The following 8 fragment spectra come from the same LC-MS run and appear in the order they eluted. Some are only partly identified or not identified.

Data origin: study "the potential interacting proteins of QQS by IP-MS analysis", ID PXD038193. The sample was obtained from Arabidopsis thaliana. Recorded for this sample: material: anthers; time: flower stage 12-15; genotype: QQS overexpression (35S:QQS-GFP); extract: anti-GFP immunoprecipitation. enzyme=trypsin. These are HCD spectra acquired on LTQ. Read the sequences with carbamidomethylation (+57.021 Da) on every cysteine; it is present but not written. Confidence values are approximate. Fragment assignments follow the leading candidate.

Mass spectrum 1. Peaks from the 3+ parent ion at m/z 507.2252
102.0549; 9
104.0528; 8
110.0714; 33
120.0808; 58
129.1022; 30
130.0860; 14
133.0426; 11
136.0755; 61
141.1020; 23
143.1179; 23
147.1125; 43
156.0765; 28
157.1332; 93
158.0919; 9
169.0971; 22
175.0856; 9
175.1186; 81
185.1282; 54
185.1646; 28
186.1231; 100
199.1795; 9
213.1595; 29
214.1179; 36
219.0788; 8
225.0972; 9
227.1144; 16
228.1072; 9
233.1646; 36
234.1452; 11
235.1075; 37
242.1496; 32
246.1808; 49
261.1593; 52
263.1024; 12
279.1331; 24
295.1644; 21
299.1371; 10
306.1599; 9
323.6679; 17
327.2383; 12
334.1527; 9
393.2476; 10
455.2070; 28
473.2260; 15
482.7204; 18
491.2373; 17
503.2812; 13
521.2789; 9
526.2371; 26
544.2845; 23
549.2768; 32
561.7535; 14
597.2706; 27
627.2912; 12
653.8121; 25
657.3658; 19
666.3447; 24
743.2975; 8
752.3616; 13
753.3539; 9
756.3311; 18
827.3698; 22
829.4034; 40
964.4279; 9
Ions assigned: {"y1 +H": 156.0765, "y2 +A": 227.1144, "y4 +PM": 455.2070, "y4^2": 228.1072, "y5 +A": 526.2371, "y7 +GC": 743.2975, "b6": 549.2768, "b7^2 +P": 323.6679, "a6": 521.2789, "imm(M)": 104.0528, "imm(H)": 110.0714, "imm(C(cam))": 133.0426}
Call: SGHPGLPMGCAPMAH (85%)
PTMs: only the fixed ones
Molecular formula: C63H98N20O18S3
Matched intensity: 14%
Precursor neutral mass: 1518.654 Da

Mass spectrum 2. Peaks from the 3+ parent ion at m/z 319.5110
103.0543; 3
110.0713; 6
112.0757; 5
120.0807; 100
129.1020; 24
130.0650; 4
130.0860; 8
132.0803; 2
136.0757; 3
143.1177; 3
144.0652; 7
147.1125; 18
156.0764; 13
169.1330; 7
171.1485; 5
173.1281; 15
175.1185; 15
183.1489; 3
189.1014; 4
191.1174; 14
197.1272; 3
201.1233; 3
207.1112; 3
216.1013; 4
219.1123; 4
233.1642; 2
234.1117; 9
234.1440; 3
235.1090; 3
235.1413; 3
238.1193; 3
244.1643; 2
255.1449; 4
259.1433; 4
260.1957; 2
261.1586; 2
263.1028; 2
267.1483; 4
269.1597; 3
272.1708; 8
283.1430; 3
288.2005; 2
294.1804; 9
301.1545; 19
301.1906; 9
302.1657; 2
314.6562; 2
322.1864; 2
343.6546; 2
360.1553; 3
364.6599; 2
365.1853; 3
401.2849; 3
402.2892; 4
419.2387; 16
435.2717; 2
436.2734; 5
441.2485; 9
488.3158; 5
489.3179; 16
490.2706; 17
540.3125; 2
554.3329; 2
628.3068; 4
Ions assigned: {"y1 +H": 156.0764, "y2 +L": 269.1597, "y5 +PFD": 628.3068, "y5^2": 314.6562, "b2 +SL": 201.1233, "a2": 173.1281, "internal-PFD": 360.1553, "imm(H)": 110.0713, "imm(F)": 120.0807}
Call: SLKPFDLH (35%)
Precursor neutral mass: 955.511 Da

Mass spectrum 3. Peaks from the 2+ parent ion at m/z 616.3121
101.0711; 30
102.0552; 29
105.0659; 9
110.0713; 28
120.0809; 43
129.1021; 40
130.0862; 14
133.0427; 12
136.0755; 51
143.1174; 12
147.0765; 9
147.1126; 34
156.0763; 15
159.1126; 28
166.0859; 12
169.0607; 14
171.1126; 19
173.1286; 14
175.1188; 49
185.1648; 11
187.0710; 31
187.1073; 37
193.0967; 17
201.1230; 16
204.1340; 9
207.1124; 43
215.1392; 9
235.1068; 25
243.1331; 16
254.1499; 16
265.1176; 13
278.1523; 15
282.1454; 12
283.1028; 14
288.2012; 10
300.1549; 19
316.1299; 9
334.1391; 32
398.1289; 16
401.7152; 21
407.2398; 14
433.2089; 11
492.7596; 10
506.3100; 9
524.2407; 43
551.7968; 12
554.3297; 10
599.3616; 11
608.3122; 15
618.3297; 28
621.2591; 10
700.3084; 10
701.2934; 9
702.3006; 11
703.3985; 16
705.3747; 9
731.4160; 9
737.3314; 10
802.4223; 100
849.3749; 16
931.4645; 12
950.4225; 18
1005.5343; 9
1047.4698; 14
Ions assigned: {"y1 +R": 175.1188, "y2 +I": 288.2012, "y6": 705.3747, "y7 +P": 802.4223, "y7^2": 401.7152, "y8 +E": 931.4645, "b2 +EG": 187.0710, "b3 +L": 300.1549, "b2-18": 169.0607, "b3-18": 282.1454, "a1": 102.0552, "imm(Q)": 101.0711}
Call: EGLEPSQAMIR selected as M+1 (99%)
PTMs: none
Molecular formula: C51H87N15O18S
Matched intensity: 26%
Precursor neutral mass: 1230.610 Da (M+1 peak)

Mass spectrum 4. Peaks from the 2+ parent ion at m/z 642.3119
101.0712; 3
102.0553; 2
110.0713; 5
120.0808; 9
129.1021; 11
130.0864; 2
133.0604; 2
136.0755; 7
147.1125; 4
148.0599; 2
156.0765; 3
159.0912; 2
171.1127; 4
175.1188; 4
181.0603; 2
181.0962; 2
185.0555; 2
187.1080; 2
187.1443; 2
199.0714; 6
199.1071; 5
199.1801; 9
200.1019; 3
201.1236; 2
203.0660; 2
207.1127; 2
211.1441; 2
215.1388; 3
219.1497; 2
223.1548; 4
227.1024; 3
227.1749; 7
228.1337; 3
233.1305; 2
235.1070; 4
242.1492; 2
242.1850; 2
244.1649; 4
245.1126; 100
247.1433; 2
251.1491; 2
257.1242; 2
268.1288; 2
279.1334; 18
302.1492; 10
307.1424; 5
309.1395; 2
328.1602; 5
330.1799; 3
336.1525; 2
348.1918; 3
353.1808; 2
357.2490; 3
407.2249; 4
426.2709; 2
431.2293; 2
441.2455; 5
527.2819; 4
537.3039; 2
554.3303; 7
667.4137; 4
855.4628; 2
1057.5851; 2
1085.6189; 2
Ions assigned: {"y2 +PY": 279.1334, "y3 +K": 407.2249, "y7": 855.4628, "y9^2 +PT": 527.2819, "a2": 203.0660, "imm(F)": 120.0808, "imm(Y)": 136.0755}
Call: DDPTSFTLKPY (60%)
Precursor neutral mass: 1282.609 Da

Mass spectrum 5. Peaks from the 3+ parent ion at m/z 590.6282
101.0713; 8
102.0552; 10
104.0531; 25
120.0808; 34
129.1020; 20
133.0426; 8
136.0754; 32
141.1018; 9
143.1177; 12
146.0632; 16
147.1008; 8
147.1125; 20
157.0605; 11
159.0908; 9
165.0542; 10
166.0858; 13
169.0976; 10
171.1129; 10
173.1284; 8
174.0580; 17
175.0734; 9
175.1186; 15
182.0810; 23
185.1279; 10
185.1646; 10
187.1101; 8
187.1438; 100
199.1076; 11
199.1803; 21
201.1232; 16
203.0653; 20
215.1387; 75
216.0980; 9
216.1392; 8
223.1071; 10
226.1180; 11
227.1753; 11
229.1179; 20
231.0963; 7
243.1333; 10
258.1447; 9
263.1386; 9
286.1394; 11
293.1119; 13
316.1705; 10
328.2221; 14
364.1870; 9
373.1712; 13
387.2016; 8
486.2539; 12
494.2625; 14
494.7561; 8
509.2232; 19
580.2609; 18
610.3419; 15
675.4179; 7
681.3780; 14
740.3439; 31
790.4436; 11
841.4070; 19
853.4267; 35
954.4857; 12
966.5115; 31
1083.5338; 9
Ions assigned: {"y1 +R": 175.1186, "y6": 610.3419, "y7 +A": 681.3780, "y8 +C": 841.4070, "y9 +L": 954.4857, "y10 +E": 1083.5338, "b2 +SD": 203.0653, "a2": 175.0734, "imm(E)": 102.0552, "imm(C(cam))": 133.0426}
Call: SDVDGIVELCAGAGHLR selected as M+1 (90%)
PTMs: only the fixed ones
Molecular formula: C73H121N23O26S
Matched intensity: 13%
Precursor neutral mass: 1768.863 Da (M+1 peak)

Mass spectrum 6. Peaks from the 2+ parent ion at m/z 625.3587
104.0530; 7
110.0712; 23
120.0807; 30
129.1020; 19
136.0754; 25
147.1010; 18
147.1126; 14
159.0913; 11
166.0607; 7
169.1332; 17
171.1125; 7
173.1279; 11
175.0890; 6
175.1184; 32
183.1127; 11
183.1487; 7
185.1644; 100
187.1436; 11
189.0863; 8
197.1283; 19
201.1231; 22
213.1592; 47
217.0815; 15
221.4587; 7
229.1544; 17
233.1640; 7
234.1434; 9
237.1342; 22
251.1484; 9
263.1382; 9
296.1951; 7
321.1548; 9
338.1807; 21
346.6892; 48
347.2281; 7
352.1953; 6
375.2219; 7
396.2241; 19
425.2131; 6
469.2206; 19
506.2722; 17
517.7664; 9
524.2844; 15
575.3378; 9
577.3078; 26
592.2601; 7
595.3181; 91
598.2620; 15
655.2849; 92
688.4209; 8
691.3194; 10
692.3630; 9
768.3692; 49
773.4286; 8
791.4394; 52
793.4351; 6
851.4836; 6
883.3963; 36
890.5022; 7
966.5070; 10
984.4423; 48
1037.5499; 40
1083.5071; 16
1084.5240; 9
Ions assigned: {"y1 +K": 147.1126, "y2 +S": 234.1434, "y3 +I": 347.2281, "y5 +EV": 575.3378, "y6 +I": 688.4209, "y7 +Y": 851.4836, "y8 +D": 966.5070, "y9 +A": 1037.5499, "b2 +LV": 213.1592, "y1-18": 129.1020, "a2": 185.1644, "imm(Y)": 136.0754}
Call: LVADYIEVISK (95%)
PTMs: none
Molecular formula: C58H96N12O18
Matched intensity: 23%
Precursor neutral mass: 1248.703 Da

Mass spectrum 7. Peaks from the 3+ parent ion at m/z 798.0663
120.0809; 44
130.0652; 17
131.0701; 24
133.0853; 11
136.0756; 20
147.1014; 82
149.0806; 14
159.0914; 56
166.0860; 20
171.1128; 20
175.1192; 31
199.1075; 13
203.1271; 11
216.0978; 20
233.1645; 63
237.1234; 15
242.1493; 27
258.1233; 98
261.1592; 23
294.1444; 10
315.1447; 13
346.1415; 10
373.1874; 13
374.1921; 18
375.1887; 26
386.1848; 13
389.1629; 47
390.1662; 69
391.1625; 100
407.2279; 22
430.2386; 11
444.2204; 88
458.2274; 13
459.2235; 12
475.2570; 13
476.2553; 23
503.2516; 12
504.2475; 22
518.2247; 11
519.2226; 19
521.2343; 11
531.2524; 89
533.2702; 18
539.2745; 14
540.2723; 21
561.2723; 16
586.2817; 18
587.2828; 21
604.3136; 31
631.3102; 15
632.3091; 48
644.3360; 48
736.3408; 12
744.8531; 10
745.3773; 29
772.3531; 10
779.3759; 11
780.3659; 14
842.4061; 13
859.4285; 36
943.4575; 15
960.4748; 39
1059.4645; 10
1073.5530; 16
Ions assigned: {"y1 +R": 175.1192, "y4 +PGD": 444.2204, "y5 +S": 531.2524, "y6 +L": 644.3360, "y7 +T": 745.3773, "y8 +N": 859.4285, "y9 +T": 960.4748, "y10 +L": 1073.5530, "b2 +LF": 261.1592, "y8-17": 842.4061, "a2": 233.1645, "internal-GTG": 216.0978, "internal-GAW": 315.1447, "internal-PTTGT": 458.2274, "imm(F)": 120.0809, "imm(W)": 159.0914}
Call: LFPTTGTGAWESALTNTLSPGDR (90%)
PTMs: none
Molecular formula: C105H162N28O36
Matched intensity: 36%
Precursor neutral mass: 2391.177 Da

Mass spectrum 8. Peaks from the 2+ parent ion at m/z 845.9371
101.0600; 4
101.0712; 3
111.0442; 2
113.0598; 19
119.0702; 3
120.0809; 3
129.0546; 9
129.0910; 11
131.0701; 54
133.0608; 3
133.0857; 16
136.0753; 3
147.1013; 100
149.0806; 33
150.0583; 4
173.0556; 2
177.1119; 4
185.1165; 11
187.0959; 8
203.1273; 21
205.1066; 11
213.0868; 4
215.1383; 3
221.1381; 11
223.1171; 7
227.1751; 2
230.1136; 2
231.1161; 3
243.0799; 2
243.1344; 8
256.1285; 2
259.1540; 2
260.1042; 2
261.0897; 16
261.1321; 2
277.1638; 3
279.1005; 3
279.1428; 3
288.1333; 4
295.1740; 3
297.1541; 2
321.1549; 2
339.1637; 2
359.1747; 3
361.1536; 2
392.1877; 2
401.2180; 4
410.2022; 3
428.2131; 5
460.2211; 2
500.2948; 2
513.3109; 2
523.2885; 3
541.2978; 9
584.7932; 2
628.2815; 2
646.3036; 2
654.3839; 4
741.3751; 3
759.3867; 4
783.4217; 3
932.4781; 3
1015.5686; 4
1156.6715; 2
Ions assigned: {"y1 +M": 150.0583, "y2 +E": 279.1005, "y3 +L": 392.1877, "y9": 932.4781, "b2 +VM": 231.1161, "b3 +Q": 359.1747, "b4 +T": 460.2211, "b5 +W": 646.3036, "b6 +L": 759.3867, "y2-18": 261.0897, "b6-18": 741.3751, "imm(Q)": 101.0712}
Call: VMQTWLPASTALLEM (90%)
PTMs: none
Molecular formula: C76H123N17O22S2
Matched intensity: 10%
Taxon: Arabidopsis thaliana
Precursor neutral mass: 1689.860 Da